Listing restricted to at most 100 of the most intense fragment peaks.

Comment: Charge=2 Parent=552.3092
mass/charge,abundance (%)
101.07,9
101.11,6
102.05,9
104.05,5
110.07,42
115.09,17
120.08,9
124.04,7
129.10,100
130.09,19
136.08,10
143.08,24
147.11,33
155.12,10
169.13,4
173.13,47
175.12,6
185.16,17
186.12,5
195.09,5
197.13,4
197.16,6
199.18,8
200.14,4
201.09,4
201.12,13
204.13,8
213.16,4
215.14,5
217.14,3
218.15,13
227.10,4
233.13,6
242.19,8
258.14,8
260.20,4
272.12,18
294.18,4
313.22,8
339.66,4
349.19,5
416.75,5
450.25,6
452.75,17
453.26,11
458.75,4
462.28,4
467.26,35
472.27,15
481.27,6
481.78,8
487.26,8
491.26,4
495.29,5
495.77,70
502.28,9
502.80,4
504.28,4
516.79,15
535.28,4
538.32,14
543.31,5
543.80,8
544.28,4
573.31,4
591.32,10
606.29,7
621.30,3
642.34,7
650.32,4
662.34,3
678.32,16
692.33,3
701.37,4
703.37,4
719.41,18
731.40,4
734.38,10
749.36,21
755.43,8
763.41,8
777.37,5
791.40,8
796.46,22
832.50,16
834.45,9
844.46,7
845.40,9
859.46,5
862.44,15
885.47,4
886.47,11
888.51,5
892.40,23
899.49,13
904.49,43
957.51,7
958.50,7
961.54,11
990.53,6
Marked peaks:
m/z 101.11: immonium K
m/z 102.05: immonium E
m/z 104.05: immonium M
m/z 115.09: a2
m/z 129.10: y1-H2O
m/z 130.09: y1-NH3
m/z 143.08: b2
m/z 147.11: y1
m/z 200.14: y2-H2O
m/z 201.12: y2-NH3
m/z 218.15: y2
m/z 272.12: b3
m/z 349.19: y3
m/z 416.75: y7^2
m/z 462.28: y4
m/z 472.27: y8-H2O^2
m/z 481.27: y8^2
m/z 495.29: b5-H2O
m/z 516.79: y9^2
m/z 543.31: precursor-H2O^2
m/z 543.80: precursor-NH3^2
m/z 573.31: y5-H2O
m/z 591.32: y5
m/z 642.34: b6
m/z 719.41: y6
m/z 755.43: b7
m/z 832.50: y7
m/z 886.47: b8
m/z 957.51: b9
m/z 961.54: y8
Best candidate: AAELKEIMAK
Chance of being right: 0.99
Also possible: n/a
Calculated monoisotopic mass: 1102.6056 Da
Intensity explained: 36%
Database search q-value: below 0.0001
Precursor neutral mass: 1102.604 Da

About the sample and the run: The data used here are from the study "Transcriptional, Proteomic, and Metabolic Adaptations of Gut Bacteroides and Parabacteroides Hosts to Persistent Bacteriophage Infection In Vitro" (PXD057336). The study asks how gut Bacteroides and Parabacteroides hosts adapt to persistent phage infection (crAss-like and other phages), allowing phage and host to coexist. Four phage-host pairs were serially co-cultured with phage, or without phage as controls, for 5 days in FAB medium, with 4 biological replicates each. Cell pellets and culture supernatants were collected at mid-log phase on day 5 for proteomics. For digestion, trypsin was used. Instrument: Orbitrap Exploris 480 (fragmentation by HCD).